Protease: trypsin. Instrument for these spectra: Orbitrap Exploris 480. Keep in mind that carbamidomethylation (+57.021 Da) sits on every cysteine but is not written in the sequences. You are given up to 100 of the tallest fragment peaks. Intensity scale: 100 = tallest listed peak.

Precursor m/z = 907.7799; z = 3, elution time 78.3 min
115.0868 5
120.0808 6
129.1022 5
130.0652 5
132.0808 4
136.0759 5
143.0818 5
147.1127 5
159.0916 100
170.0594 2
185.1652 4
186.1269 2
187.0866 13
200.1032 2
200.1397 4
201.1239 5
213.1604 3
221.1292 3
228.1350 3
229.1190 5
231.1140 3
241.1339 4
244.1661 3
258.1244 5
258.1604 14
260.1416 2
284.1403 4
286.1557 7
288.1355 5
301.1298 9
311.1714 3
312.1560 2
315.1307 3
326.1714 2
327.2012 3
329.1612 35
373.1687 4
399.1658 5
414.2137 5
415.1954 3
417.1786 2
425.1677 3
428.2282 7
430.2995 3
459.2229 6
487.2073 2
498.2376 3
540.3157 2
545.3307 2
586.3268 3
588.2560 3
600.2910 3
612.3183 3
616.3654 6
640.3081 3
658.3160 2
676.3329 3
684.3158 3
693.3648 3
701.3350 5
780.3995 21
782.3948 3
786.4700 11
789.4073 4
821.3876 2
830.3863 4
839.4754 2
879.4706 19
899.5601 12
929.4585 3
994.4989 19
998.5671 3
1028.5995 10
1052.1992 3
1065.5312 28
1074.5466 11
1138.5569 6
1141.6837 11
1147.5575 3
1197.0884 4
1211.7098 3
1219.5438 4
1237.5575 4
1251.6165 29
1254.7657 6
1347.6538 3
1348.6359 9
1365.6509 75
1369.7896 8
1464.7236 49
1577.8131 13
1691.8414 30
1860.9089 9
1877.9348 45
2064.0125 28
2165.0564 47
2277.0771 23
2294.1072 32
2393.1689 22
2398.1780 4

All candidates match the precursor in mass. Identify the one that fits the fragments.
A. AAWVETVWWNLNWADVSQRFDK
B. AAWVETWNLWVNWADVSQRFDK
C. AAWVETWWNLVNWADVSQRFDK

Candidate C. The b and y ion matches total 18 for A, 20 for B and 23 for C.

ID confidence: almost certain
Matched peaks: 159.0916 imm(W), 1365.6509 y11, 1464.7236 y12, 2165.0564 y17, 1877.9348 y15, 329.1612 b3, 2294.1072 y18, 1691.8414 y14, 1251.6165 y10, 1065.5312 y9, 2064.0125 y16, 2277.0771 y18-NH3, 2393.1689 y19, 780.3995 y6, 879.4706 y7, 994.4989 y8, 258.1604 int WV-CO, 1577.8131 y13, 1348.6359 y11-NH3, 1860.9089 y15-NH3, 301.1298 int WN, 286.1557 int WV, 428.2282 b4, 1138.5569 y18-H2O 2+, 120.0808 imm(F), 414.2137 int WNL, 115.0868 a2, 399.1658 int ETW-H2O, 129.1022 y1-H2O, 143.0818 b2, 147.1127 y1, 288.1355 int TW, 258.1244 int AW, 229.1190 int VE, 201.1239 int VE-CO, 789.4073 y13 2+, 373.1687 int WW, 185.1652 int LV-CO, 1197.0884 y19 2+, 200.1397 int NL-CO, 1347.6538 y11-H2O, 228.1350 int NL, 1147.5575 y18 2+, 600.2910 int WWNL, 327.2012 int NLV, 676.3329 y5-NH3, 213.1604 int LV, 640.3081 b6-H2O, 588.2560 int TWWN, 415.1954 int WVE, 693.3648 y5, 487.2073 int WWN, 658.3160 b6, 260.1416 int TW-CO, 417.1786 int ETW